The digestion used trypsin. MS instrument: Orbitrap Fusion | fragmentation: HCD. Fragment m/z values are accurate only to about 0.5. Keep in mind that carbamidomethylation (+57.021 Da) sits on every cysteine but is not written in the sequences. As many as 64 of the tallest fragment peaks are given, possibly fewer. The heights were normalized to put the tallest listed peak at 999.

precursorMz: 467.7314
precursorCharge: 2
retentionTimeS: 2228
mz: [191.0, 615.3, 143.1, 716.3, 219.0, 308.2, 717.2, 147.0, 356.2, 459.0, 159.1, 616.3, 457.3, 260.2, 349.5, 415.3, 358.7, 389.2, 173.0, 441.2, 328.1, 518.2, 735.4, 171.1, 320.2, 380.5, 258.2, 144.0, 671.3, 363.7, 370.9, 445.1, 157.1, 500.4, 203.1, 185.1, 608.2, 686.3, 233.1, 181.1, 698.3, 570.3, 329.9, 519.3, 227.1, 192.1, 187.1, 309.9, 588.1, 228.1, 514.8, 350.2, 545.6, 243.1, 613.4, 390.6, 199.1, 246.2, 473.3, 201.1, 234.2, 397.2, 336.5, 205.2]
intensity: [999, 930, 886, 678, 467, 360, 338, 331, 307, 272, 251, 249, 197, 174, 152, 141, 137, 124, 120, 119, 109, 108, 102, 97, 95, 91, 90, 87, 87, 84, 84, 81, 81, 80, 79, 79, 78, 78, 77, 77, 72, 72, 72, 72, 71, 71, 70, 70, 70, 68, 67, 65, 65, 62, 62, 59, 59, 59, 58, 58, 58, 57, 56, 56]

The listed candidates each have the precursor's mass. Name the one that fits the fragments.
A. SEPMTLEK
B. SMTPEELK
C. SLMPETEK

Option: B; peptide: SMTPEELK. Matched b and y ion counts: 3 for A, 10 for B and 2 for C.

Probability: 0.99
What each peak is: 147.0 is y1 | 191.0 is a2 | 201.1 is b2-H2O | 219.0 is b2 | 243.1 is y2-NH3 | 260.2 is y2 | 308.2 is y5²⁺ | 320.2 is b3 | 358.7 is y6²⁺ | 389.2 is y3 | 518.2 is y4 | 615.3 is y5 | 616.3 is y5 13C | 698.3 is y6-H2O | 716.3 is y6 | 717.2 is y6 13C